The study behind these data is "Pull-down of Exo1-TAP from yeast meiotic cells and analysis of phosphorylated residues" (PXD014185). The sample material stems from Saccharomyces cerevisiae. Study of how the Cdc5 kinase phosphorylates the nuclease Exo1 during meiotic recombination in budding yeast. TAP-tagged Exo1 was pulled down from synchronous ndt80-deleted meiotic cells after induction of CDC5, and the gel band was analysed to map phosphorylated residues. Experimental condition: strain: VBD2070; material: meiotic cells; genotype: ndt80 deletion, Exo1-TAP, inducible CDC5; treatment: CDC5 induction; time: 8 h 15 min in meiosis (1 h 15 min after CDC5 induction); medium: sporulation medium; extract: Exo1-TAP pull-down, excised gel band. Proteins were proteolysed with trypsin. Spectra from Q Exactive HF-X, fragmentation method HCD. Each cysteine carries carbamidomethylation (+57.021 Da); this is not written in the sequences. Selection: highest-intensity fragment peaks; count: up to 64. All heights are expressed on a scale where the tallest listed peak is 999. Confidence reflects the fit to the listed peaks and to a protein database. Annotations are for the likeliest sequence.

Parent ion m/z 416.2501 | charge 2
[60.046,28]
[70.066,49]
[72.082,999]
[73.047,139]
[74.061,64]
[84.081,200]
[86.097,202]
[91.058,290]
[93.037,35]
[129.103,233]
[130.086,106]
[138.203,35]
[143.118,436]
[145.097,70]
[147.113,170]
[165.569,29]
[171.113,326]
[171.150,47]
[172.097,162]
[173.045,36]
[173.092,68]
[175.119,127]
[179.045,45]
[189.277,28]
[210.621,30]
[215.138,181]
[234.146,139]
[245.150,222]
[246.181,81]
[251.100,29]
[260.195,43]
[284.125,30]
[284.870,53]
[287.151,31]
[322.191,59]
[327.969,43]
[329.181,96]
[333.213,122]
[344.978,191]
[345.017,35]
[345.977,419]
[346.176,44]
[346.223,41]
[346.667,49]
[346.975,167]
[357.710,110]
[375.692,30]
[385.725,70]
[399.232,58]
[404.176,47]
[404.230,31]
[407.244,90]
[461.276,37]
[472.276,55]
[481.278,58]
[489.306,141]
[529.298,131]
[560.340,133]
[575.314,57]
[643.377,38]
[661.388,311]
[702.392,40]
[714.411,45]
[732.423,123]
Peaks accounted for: y1 = 147.113; y2 = 234.146; y3 = 333.213; y5 = 489.306; y6 = 560.340; y7 = 661.388; y8 = 732.423; b2 = 171.113; y1-H2O = 129.103; y1-NH3 = 130.086; y5-NH3 = 472.276; y7-H2O = 643.377; y7-H2O(2+) = 322.191; y8-H2O = 714.411; y8-H2O(2+) = 357.710; b6-H2O = 481.278; a2 = 143.118; p-H2O(2+) = 407.244; int(AT-CO) = 145.097; int(AT) = 173.092; int(TAGV) = 329.181; S immonium = 60.046; V immonium = 72.082; T immonium = 74.061; K-NH3 immonium = 84.081
Possible identities:
1. VATAGVVSK 99%
Molecular formula: C36H66N10O12; Theoretical neutral mass: 830.4862 Da; Bonds covered: 7 of 8; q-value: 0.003; Protein: Probable 2-methylcitrate dehydratase (PDH1, Q12428); Protein positions: 205-213; Species: Saccharomyces cerevisiae; Order not fixed by the main ion series: G5-V6